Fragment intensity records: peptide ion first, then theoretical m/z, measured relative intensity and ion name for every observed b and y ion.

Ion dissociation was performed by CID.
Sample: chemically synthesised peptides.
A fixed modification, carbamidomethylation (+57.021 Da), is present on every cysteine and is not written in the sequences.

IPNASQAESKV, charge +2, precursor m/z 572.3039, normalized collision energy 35
515.762|100.0% "y10 2+"
513.764|29.0% "b10 2+"
811.394|16.0% "b8"
748.384|13.0% "y7"
933.464|12.0% "y9"
333.213|11.0% "y3"
898.427|10.0% "b9"
396.224|5.0% "b4"
533.293|5.0% "y5"
1030.516|5.0% "y10"
819.421|4.0% "y8"
246.181|3.0% "y2"
325.187|3.0% "b3"
462.256|3.0% "y4"
483.256|3.0% "b5"
682.352|3.0% "b7"
211.144|2.0% "b2"
467.235|2.0% "y9 2+"
611.315|2.0% "b6"
661.352|2.0% "y6"
1026.521|2.0% "b10"
374.695|1.0% "y7 2+"
410.214|1.0% "y8 2+"

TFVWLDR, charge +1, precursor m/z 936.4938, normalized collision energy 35
534.271|100.0% "b4"
647.355|85.7% "b5"
688.378|62.4% "y5"
348.192|42.8% "b3"
835.446|36.4% "y6"
589.309|33.8% "y4"
762.382|32.5% "b6"
403.230|11.7% "y3"

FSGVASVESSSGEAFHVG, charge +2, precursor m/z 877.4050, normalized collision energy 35
839.889|100.0% "b17 2+"
1106.475|88.0% "y11"
977.432|60.0% "y10"
790.355|40.0% "b16 2+"
1292.575|40.0% "y13"
1363.612|36.0% "y14"
803.368|35.0% "y8"
716.336|30.0% "y7"
1205.543|26.0% "y12"
890.400|24.0% "y9"
530.272|20.0% "y5"
777.378|15.0% "b8"
1224.538|14.0% "b13"
1442.643|13.0% "b15"
648.335|12.0% "b7"
659.315|11.0% "y6"
312.167|10.0% "y3"
459.235|10.0% "y4"
760.355|10.0% "y16 2+"
1295.575|10.0% "b14"
951.442|9.0% "b10"
462.235|8.0% "b5"
864.410|8.0% "b9"
1038.474|7.0% "b11"
292.129|6.0% "b3"
391.198|6.0% "b4"
682.310|6.0% "y14 2+"
731.844|6.0% "y15 2+"
549.267|5.0% "b6"
1095.495|4.0% "b12"
603.275|3.0% "y12 2+"
489.220|2.0% "y10 2+"
646.791|2.0% "y13 2+"
1462.681|1.0% "y15"

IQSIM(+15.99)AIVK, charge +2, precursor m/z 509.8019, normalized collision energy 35
777.454|100.0% "y7"
242.150|30.0% "b2"
453.260|12.0% "y8 2+"
690.422|9.0% "y6"
577.338|6.0% "y5"
430.302|5.0% "y4"
329.182|4.0% "b3"
246.181|3.0% "y2"
773.423|3.0% "b7"
872.491|3.0% "b8"
905.512|2.0% "y8"
442.266|1.0% "b4"

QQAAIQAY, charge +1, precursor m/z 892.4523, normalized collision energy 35
711.378|100.0% "b7"
512.283|54.5% "b5"
640.341|45.5% "b6"
381.177|29.1% "y3"
494.261|23.6% "y4"
636.335|20.0% "y6"
399.199|10.9% "b4"
565.298|7.3% "y5"
328.162|5.5% "b3"
257.124|1.8% "b2"
764.394|1.8% "y7"

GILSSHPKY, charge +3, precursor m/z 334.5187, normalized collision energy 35
416.222|100.0% "y7 2+"
171.113|8.0% "b2"
359.680|6.0% "y6 2+"
182.081|2.0% "y1"
316.164|2.0% "y5 2+"
407.229|2.0% "y3"
410.737|2.0% "b8 2+"
284.197|1.0% "b3"

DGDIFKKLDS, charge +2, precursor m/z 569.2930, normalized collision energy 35
511.779|100.0% "y9 2+"
516.772|36.0% "b9 2+"
737.419|33.0% "y6"
425.755|26.0% "y7 2+"
459.258|20.0% "b8 2+"
288.083|19.0% "b3"
590.351|14.0% "y5"
462.256|10.0% "y4"
483.269|9.0% "y8 2+"
917.509|8.0% "b8"
804.425|7.0% "b7"
850.503|6.0% "y7"
401.167|5.0% "b4"
548.235|5.0% "b5"
221.077|3.0% "y2"
173.056|2.0% "b2"
369.213|2.0% "y6 2+"
676.330|2.0% "b6"

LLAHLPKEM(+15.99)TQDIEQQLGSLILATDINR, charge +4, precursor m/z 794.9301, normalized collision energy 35
887.482|100.0% "b24 3+"
689.358|82.9% "y6"
618.321|75.0% "y5"
1131.594|75.0% "b20 2+"
830.121|69.7% "b22 3+"
853.800|68.4% "b23 3+"
517.273|56.6% "y4"
1001.534|44.7% "b27 3+"
1188.136|43.4% "b21 2+"
754.731|34.2% "b20 3+"
882.453|34.2% "b15 2+"
963.519|34.2% "b26 3+"
802.442|32.9% "y7"
915.526|31.6% "y8"
717.037|27.6% "b19 3+"
925.825|27.6% "b25 3+"
1075.052|27.6% "b19 2+"
946.483|26.3% "b16 2+"
688.026|25.0% "b18 3+"
669.019|21.1% "b17 3+"
1003.025|19.7% "b17 2+"
402.246|14.5% "y3"
631.324|14.5% "b16 3+"
1031.536|14.5% "b18 2+"
818.424|13.2% "b14 2+"
844.771|10.5% "y22 3+"
773.503|9.2% "b7"
950.013|9.2% "y17 2+"
960.503|9.2% "y25 3+"
289.162|7.9% "y2"
753.903|7.9% "b13 2+"
1021.876|7.9% "y27 3+"
1244.678|6.6% "b22 2+"
1388.234|6.6% "b25 2+"
697.361|5.3% "b12 2+"
707.407|5.3% "y13 2+"
877.122|5.3% "y23 3+"
914.816|5.3% "y24 3+"
1028.610|5.3% "y9"
458.267|3.9% "y8 2+"
588.638|3.9% "b15 3+"
639.847|3.9% "b11 2+"
771.436|3.9% "y14 2+"
902.546|3.9% "b8"
1172.663|3.9% "y11"
401.725|2.6% "y7 2+"
502.938|2.6% "b13 3+"
514.809|2.6% "y9 2+"
545.952|2.6% "b14 3+"
548.355|2.6% "b5"
558.325|2.6% "y10 2+"
575.818|2.6% "b10 2+"
586.835|2.6% "y11 2+"
643.377|2.6% "y12 2+"
645.408|2.6% "b6"
835.957|2.6% "y15 2+"
892.499|2.6% "y16 2+"
984.182|2.6% "y26 3+"
1115.642|2.6% "y10"
1150.629|2.6% "b10"
1266.652|2.6% "y22 2+"
345.182|1.3% "y6 2+"
1064.566|1.3% "y19 2+"
1280.196|1.3% "b23 2+"